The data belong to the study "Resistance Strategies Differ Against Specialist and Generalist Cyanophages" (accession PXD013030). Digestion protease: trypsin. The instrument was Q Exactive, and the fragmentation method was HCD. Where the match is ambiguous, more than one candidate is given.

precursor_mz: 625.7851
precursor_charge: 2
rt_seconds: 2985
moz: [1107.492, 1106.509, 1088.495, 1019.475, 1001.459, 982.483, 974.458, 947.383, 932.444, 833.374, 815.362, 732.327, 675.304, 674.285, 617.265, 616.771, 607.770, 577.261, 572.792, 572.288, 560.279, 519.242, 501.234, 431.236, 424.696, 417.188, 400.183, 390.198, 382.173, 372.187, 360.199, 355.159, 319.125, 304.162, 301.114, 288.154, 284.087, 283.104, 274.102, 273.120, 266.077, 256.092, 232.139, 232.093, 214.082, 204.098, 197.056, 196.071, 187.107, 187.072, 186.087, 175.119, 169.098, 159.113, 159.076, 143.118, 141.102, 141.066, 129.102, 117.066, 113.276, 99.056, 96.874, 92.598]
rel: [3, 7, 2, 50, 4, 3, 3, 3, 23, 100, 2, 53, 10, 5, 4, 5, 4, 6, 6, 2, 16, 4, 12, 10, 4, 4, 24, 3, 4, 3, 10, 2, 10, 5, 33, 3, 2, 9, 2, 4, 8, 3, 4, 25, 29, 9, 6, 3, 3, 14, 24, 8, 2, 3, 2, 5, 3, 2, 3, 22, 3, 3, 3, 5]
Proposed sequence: (+57.02)-SSSVTGDEAGAGR (moderate, 80%); another sequence or form (very low, 20%)
Marked peaks:
| m/z | ion |
|---|---|
| 833.374 | y9 |
| 732.327 | y8 |
| 1019.475 | y11 |
| 301.114 | b3-H2O |
| 214.082 | b2-H2O |
| 232.093 | b2 |
| 186.087 | int. GAG |
| 400.183 | b4-H2O |
| 932.444 | y10 |
| 117.066 | a1 |
| 560.279 | y6 |
| 501.234 | b5-H2O |
| 319.125 | b3 |
| 675.304 | y7 |
| 360.199 | y4 |
| 431.236 | y5 |
| 204.098 | a2 |
| 175.119 | y1 |
| 1106.509 | y12 |
| 519.242 | b5 |
| 232.139 | y2 |
| 417.188 | y9++ |
| 617.265 | precursor-NH3++ |
| 1001.459 | y11-H2O |
| 187.107 | int. SV |
| 159.113 | int. SV-CO |
| 288.154 | int. SVT |
| 256.092 | int. TGD-H2O |
| 141.066 | int. TG-H2O |
| 159.076 | int. TG |
| 815.362 | y9-H2O |
| 274.102 | int. TGD |
| 1088.495 | y12-H2O |
| 169.098 | int. SV-H2O |